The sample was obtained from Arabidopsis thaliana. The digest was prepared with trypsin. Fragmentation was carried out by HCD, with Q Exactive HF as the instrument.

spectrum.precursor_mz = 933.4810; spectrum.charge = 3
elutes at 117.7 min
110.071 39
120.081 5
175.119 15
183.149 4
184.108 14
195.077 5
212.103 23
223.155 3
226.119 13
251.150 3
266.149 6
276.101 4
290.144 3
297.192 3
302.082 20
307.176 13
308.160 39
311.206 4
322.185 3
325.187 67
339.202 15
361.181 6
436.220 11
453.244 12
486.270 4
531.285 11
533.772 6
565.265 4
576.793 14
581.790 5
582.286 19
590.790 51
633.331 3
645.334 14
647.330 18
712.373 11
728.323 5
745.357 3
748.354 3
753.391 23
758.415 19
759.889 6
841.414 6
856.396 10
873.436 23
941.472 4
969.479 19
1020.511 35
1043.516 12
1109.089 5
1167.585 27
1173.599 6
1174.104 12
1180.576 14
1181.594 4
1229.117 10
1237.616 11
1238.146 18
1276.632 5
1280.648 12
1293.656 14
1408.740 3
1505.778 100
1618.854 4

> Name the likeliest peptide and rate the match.
#1 NPIQEYQVAHIPGALFFDLNGIADR, confident

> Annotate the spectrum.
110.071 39 imm. H
120.081 5 imm. F
175.119 15 y1
183.149 4 ?
184.108 14 a2
195.077 5 b2-NH3
212.103 23 b2
223.155 3 internal HI-CO
226.119 13 internal PGA
251.150 3 internal HI
266.149 6 y5++
276.101 4 ?
290.144 3 y2
297.192 3 a3
302.082 20 ?
307.176 13 b3-H2O
308.160 39 b3-NH3
311.206 4 ?
322.185 3 internal AHI
325.187 67 b3
339.202 15 internal PIQ
361.181 6 y3
436.220 11 b4-NH3
453.244 12 b4
486.270 4 internal PGALF
531.285 11 y5
533.772 6 ?
565.265 4 b5-NH3
576.793 14 ?
581.790 5 b10-H2O++
582.286 19 b5
590.790 51 b10++
633.331 3 ?
645.334 14 y6
647.330 18 b11++
712.373 11 ?
728.323 5 b6-NH3
745.357 3 b6
748.354 3 ?
753.391 23 y14++
758.415 19 y7
759.889 6 b14++
841.414 6 ?
856.396 10 b7-NH3
873.436 23 y8
941.472 4 ?
969.479 19 ?
1020.511 35 y9
1043.516 12 b9
1109.089 5 y20++
1167.585 27 y10
1173.599 6 y21++
1174.104 12 y21++ isotope
1180.576 14 b10
1181.594 4 ?
1229.117 10 y22-NH3++
1237.616 11 y22++
1238.146 18 ?
1276.632 5 b11-NH3
1280.648 12 y11
1293.656 14 b11
1408.740 3 y13
1505.778 100 y14
1618.854 4 y15

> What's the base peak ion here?
The ion y14 accounts for m/z 1505.778: the last 14 residues (PGALFFDLNGIADR), charge 1+.

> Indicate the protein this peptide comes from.
Thiosulfate/3-mercaptopyruvate sulfurtransferase 2 (STR2, Q24JL3), residues 75 to 99; it is shared, with other genes numbering 4.

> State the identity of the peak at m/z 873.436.
The peak at m/z 873.436 is assigned to y8, which represents the last 8 residues (DLNGIADR), charge 1+.